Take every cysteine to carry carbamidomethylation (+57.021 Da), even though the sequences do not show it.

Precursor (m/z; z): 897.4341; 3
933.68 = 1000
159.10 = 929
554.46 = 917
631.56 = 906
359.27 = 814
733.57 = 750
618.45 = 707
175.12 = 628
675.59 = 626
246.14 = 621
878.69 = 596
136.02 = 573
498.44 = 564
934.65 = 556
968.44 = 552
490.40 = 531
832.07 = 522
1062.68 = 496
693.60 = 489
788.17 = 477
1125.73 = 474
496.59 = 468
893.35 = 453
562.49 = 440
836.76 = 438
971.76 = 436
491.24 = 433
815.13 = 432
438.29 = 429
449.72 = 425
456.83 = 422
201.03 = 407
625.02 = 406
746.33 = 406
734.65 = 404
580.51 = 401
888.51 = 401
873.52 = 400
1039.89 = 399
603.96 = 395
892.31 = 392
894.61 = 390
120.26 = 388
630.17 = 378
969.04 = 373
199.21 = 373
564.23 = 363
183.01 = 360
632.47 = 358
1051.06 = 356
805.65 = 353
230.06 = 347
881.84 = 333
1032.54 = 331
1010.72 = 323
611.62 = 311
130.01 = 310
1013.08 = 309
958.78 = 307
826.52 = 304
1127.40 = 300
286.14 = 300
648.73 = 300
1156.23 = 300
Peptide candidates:
* VPSHIEESLDATYWESLDQMLAR (prob. 99%)
Formula: C118H180N30O40S | Matched intensity: 31% | Protein: D-glycerate dehydrogenase (BK022_06510, A0A1S1P7U0) | Observed mass: 2689.280 Da | Residues the ladder does not order: V1-D10, A11-W14, S16-L17
Fragment matches: y1 at 175.12; y2 at 246.14; y3 at 359.27; y4 at 490.40; y5 at 618.45; y6 at 733.57; y8 at 933.68; y9 at 1062.68; b10^2+ at 554.46; b14^2+ at 815.13; Imm-Y at 136.02; Imm-W at 159.10; y6 isotope at 734.65; y8 isotope at 934.65

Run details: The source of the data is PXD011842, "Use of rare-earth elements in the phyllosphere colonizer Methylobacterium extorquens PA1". Sample source (organism): Methylorubrum extorquens PA1. Recorded for this sample: strain: PA1; material: bacterial cells. The protease used was trypsin. For these measurements the instrument was Orbitrap Fusion and fragmentation was done by HCD. Low-resolution MS/MS; allow 0.5 m/z on fragment masses.